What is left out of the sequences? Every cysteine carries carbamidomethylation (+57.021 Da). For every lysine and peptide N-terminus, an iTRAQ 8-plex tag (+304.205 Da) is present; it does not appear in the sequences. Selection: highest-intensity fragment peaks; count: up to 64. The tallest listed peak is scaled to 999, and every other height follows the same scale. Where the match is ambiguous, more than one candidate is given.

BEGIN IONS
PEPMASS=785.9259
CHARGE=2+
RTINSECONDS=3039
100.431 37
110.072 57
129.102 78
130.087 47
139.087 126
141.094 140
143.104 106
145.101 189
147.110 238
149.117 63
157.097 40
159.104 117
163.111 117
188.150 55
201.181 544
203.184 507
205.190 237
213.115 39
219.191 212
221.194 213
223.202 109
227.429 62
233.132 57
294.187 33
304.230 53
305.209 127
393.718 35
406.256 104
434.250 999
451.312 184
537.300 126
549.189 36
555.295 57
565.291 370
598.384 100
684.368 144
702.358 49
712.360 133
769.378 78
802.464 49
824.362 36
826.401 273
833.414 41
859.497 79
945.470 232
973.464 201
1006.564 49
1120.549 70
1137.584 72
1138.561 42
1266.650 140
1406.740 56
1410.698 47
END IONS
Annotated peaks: y1 +K = 451.312; y2 +F = 598.384; y4 +GF = 802.464; y5 +G = 859.497; y6 +F = 1006.564; y7 +M = 1137.584; b1 +E = 434.250; b2 +M = 565.291; b3 +F = 712.360; b4 +G = 769.378; b5 +G = 826.401; b6 +F = 973.464; b7 +F = 1120.549; a1 = 406.256; a2 = 537.300; a3 = 684.368; a6 = 945.470; cleaved tag = 305.209
Likeliest peptide: EMFGGFFK [almost certain]
Bonds covered: 7 of 7 | Observed mass: 1569.837 Da

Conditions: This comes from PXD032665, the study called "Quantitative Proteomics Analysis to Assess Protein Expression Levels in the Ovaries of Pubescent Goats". Species sampled: Capra hircus. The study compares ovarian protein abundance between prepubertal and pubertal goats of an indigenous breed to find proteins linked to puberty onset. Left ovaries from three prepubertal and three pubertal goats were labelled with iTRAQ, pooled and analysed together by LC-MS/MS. Experimental condition: strain: Anhui white goat; material: ovary; itraq mix: prepubertal and pubertal ovaries. Protein cleavage by trypsin. Which instrument? Q Exactive HF.